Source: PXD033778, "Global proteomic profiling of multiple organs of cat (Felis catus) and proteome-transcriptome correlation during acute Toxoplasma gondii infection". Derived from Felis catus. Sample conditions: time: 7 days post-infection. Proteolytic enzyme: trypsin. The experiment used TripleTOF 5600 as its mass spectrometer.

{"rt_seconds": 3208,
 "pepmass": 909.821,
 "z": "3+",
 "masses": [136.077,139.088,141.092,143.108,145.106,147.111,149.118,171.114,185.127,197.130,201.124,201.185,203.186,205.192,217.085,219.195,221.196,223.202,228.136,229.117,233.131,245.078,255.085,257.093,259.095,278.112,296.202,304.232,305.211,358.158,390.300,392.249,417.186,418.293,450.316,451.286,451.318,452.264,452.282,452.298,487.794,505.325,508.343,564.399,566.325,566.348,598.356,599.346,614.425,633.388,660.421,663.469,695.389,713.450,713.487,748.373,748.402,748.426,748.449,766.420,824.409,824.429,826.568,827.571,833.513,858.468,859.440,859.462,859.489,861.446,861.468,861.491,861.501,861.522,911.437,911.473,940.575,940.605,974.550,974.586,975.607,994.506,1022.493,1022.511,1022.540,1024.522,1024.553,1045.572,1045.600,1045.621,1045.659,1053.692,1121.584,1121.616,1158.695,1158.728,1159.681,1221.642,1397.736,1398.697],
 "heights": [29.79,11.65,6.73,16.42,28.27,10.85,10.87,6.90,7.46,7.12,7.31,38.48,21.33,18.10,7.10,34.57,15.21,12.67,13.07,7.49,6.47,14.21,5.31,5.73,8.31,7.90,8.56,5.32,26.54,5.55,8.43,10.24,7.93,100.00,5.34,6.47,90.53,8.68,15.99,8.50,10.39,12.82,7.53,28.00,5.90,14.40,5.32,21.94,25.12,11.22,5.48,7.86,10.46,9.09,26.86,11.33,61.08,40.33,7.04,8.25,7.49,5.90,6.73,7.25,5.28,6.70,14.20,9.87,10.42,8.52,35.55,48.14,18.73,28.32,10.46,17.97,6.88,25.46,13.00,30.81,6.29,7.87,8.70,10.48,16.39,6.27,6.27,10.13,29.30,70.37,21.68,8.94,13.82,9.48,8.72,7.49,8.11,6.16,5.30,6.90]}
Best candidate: [iTRAQ8plex]-SLQDIIAILGMDELSEEDK[iTRAQ8plex] (very strong)
Elemental formula: C104[13C]14H199N27[15N]2O41S; Monoisotopic mass: 2726.4509 Da; Matched intensity: 24%; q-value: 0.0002; Residues whose order the peaks leave open: L9-E13
Explained peaks: tag ion (305.211); b1 (392.249); y1 (451.318); b2 (505.325); y2 (566.348); b3 (633.388); y3 (695.389); b4 (748.426); y4 (824.429); b5 (861.501); y5 (911.473); b6 (974.586); y6 (1024.553); b7 (1045.621); b8 (1158.695)